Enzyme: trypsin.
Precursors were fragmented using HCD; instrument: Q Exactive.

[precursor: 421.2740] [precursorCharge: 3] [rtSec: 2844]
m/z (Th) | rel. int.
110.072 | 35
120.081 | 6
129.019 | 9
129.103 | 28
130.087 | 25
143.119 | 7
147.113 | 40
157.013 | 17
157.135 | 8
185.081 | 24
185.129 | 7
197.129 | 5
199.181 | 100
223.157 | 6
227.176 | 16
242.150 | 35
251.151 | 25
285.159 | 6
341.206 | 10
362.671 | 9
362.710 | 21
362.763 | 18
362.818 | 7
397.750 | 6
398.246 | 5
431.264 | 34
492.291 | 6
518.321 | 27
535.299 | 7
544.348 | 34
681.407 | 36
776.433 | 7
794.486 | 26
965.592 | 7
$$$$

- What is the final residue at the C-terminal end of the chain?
  It is lysine (K).

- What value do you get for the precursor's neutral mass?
  1260.800 Da, calculated as (m/z − 1.00728) × 3.

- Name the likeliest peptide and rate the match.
  IIAGILHLGNIK 99%

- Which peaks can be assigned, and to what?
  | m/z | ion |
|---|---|
| 110.072 | imm(H) |
| 129.103 | y1-H2O |
| 130.087 | y1-NH3 |
| 147.113 | y1 |
| 157.135 | int IA-CO |
| 185.129 | int IA |
| 199.181 | a2 |
| 223.157 | int LH-CO |
| 227.176 | b2 |
| 242.150 | int IAG |
| 251.151 | int LH |
| 285.159 | int LGN |
| 341.206 | y6^2+ |
| 397.750 | y7^2+ |
| 431.264 | y4 |
| 518.321 | y10^2+ |
| 544.348 | y5 |
| 681.407 | y6 |
| 794.486 | y7 |

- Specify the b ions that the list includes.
  b2.